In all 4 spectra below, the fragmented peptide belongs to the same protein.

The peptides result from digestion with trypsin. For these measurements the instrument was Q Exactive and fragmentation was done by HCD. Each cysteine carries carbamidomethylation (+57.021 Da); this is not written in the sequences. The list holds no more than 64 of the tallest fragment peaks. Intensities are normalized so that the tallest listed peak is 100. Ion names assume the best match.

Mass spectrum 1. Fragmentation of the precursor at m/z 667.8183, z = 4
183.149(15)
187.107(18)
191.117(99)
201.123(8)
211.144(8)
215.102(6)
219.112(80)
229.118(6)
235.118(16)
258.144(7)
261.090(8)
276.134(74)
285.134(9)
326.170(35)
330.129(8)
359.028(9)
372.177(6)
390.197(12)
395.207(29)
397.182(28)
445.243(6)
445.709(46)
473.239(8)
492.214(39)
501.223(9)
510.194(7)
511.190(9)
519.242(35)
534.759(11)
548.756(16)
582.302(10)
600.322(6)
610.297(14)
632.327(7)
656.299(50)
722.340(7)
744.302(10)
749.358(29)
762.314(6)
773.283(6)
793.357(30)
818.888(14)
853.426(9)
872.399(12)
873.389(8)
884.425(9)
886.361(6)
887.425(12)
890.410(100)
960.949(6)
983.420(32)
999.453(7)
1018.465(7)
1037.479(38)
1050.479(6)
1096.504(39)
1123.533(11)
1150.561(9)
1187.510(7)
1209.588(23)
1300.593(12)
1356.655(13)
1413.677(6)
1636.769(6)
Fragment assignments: 390.197 is y3 +NEK; 519.242 is y4 +E; 656.299 is y5 +H; 793.357 is y6 +H; 397.182 is y6 2+; 890.410 is y7 +P; 445.709 is y7 2+; 1037.479 is y8 +F; 1150.561 is y9 +I; 632.327 is y10 2+ +L; 1636.769 is y15; 818.888 is y15 2+; 887.425 is y16 2+ +H; 960.949 is y17 2+ +F; 1018.465 is y18 2+ +D; 1123.533 is y20 2+ +PL; 749.358 is y20 3+; 219.112 is b2 +FA; 276.134 is b3 +G; 258.144 is y2-H2O; 872.399 is y7-H2O; 873.389 is y7-NH3; 191.117 is a2; 183.149 is internal-PL-CO; 201.123 is internal-LD-CO; 211.144 is internal-PL; 229.118 is internal-LD; 235.118 is internal-PH; 285.134 is internal-FH; 326.170 is internal-PLD; 372.177 is internal-PHH; 473.239 is internal-FPLD; 501.223 is internal-PHHE; 510.194 is internal-HENE; 610.297 is internal-PLDFH; 744.302 is internal-PHHENE
Best hit: FAGFPLDFHGGGSDLIFPHHENEK (99%)

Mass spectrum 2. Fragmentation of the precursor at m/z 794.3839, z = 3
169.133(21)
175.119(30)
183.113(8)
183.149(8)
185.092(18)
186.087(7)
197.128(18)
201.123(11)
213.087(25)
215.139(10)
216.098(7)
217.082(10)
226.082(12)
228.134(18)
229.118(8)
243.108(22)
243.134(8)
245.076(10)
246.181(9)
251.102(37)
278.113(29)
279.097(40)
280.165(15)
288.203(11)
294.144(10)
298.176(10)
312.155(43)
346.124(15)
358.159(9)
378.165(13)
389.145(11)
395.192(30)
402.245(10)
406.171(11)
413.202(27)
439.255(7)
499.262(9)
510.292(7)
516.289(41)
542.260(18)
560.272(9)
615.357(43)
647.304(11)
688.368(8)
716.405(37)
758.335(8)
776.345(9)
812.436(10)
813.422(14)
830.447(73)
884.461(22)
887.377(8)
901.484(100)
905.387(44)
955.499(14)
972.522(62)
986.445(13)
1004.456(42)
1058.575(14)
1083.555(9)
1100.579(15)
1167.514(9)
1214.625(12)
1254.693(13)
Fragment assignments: 175.119 is y1 +R; 288.203 is y2 +L; 402.245 is y3 +N; 516.289 is y4 +N; 615.357 is y5 +V; 716.405 is y6 +T; 830.447 is y7 +N; 901.484 is y8 +A; 972.522 is y9 +A; 1100.579 is y10 +Q; 1214.625 is y11 +N; 213.087 is b2 +DP; 312.155 is b3 +V; 413.202 is b4 +T; 560.272 is b5 +F; 647.304 is b6 +S; 776.345 is b7 +E; 905.387 is b8 +E; 1004.456 is b9 +V; 1167.514 is b10 +Y; 499.262 is y4-NH3; 812.436 is y7-H2O; 813.422 is y7-NH3; 884.461 is y8-NH3; 955.499 is y9-NH3; 1083.555 is y10-NH3; 294.144 is b3-H2O; 395.192 is b4-H2O; 542.260 is b5-H2O; 758.335 is b7-H2O; 887.377 is b8-H2O; 986.445 is b9-H2O; 185.092 is a2; 169.133 is internal-PV-CO; 183.113 is internal-VT-H2O; 186.087 is internal-AN; 197.128 is internal-PV; 201.123 is internal-VT; 216.098 is internal-NT; 217.082 is internal-SE; 228.134 is internal-NL; 229.118 is internal-EV; 243.108 is internal-NQ; 278.113 is internal-YN; 280.165 is internal-PVT-H2O; 298.176 is internal-PVT; 346.124 is internal-SEE; 358.159 is internal-EEV; 406.171 is internal-YNQ
Best hit: DPVTFSEEVYNQAANTVNNLR (99%)

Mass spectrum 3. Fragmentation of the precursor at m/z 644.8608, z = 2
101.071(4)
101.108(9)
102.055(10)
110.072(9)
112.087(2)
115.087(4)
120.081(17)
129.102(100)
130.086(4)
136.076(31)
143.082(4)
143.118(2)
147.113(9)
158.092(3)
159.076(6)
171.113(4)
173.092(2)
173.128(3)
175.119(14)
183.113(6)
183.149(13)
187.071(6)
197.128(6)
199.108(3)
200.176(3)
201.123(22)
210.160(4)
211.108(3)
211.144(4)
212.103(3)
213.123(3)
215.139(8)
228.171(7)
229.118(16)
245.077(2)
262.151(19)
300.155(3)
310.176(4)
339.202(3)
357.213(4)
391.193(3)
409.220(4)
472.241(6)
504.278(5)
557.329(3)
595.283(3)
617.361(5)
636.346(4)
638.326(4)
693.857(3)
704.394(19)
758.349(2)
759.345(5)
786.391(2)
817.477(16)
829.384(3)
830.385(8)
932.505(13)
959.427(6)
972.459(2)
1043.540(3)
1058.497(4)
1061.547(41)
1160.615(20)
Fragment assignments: 175.119 is y1 +R; 262.151 is y2 +S; 391.193 is y3 +E; 504.278 is y4 +L; 617.361 is y5 +L; 704.394 is y6 +S; 817.477 is y7 +I; 932.505 is y8 +D; 1061.547 is y9 +E; 1160.615 is y10 +V; 228.171 is b2 +KV; 357.213 is b3 +E; 472.241 is b4 +D; 158.092 is y1-NH3; 1043.540 is y9-H2O; 210.160 is b2-H2O; 211.144 is b2-NH3; 339.202 is b3-H2O; 101.108 is a1; 200.176 is a2; 636.346 is prec-NH3 2+; 102.055 is imm. E; 112.087 is imm. R-NH3
Best hit: KVEDISLLESR (99%)

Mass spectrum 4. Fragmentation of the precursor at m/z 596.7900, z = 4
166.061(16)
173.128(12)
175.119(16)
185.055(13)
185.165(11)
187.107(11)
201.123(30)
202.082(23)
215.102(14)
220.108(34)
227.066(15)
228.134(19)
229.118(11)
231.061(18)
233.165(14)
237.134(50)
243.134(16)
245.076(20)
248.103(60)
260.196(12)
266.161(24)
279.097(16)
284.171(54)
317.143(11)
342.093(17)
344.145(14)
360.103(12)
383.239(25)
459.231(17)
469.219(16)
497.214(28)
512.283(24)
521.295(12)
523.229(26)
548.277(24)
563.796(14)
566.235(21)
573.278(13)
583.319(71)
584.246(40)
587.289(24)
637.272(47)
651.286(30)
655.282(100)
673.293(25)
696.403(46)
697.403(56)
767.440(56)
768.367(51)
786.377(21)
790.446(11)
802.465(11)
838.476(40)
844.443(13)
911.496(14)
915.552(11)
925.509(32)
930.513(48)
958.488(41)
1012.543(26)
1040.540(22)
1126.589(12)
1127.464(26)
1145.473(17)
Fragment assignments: 284.171 is y2 +HK; 383.239 is y3 +V; 512.283 is y4 +E; 583.319 is y5 +A; 696.403 is y6 +L; 767.440 is y7 +A; 838.476 is y8 +A; 925.509 is y9 +S; 1012.543 is y10 +S; 1126.589 is y11 +N; 563.796 is y11 2+; 673.293 is b6; 786.377 is b7 +L; 1145.473 is b10 +EDD; 266.161 is y2-H2O; 497.214 is b4-H2O; 584.246 is b5-H2O; 655.282 is b6-H2O; 768.367 is b7-H2O; 1127.464 is b10-H2O; 201.123 is internal-DL-CO; 202.082 is internal-NS; 227.066 is internal-ED-H2O; 228.134 is internal-LN; 229.118 is internal-DL; 231.061 is internal-DD; 237.134 is internal-VH; 243.134 is internal-LE; 245.076 is internal-ED; 317.143 is internal-SSAA; 342.093 is internal-EDD-H2O; 344.145 is internal-DDL; 360.103 is internal-EDD
Best hit: ETFHSALEDDLNSSAALAEVHK (99%)

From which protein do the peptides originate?
Cysteine--tRNA ligase (cysS, B5Y8V4, Coprothermobacter proteolyticus).

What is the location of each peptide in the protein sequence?
KVEDISLLESR (157-167), FAGFPLDFHGGGSDLIFPHHENEK (216-239), DPVTFSEEVYNQAANTVNNLR (301-321), ETFHSALEDDLNSSAALAEVHK (349-370).

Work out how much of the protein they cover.
A total of 78 of 460 residues (17%).